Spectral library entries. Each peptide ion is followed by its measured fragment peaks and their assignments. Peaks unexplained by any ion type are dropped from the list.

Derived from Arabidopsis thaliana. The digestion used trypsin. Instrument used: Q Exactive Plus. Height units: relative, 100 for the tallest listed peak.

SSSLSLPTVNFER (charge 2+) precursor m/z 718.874
120.081	9	immonium F
157.061	3	b2-H2O
173.128	7	internal-SL-CO
175.119	14	y1
183.149	6	internal-LP-CO
201.123	11	internal-SL
211.143	5	internal-LP
244.092	17	b3-H2O
262.103	4	b3
270.144	8	internal-SSL-H2O
288.156	3	internal-SSL
357.175	7	b4-H2O
431.725	4	y7(2+)
444.207	6	b5-H2O
565.275	4	y4
845.416	3	y7-NH3
862.440	100	y7
975.527	12	y8
1062.558	22	y9
Assignment confidence: confident, 99%

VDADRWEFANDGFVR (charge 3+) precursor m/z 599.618
159.092	38	immonium W
175.119	100	y1
187.108	48	a2
215.103	44	b2
478.278	83	y4
593.306	33	y5
707.348	60	y6
778.387	45	y7
791.876	68	y13(2+)
849.389	61	y14(2+)
849.886	72	y14(2+) isotope
872.389	49	b7
Assignment confidence: confident, 99%

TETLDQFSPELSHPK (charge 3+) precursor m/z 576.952
120.081	98	immonium F
129.102	31	y1-H2O
147.113	18	y1
187.144	26	internal-TL-CO
203.102	71	a2
215.139	20	internal-TL
227.102	15	internal-PE
231.096	41	b2
244.093	20	internal-DQ
244.165	32	y2
381.224	13	y3
404.221	34	y7(2+)
564.278	25	internal-PELSH
581.338	22	y5
670.305	17	b6-H2O
688.309	17	b6
710.382	16	y6
807.434	100	y7
894.467	33	y8
1041.542	18	y9
Assignment confidence: confident, 99%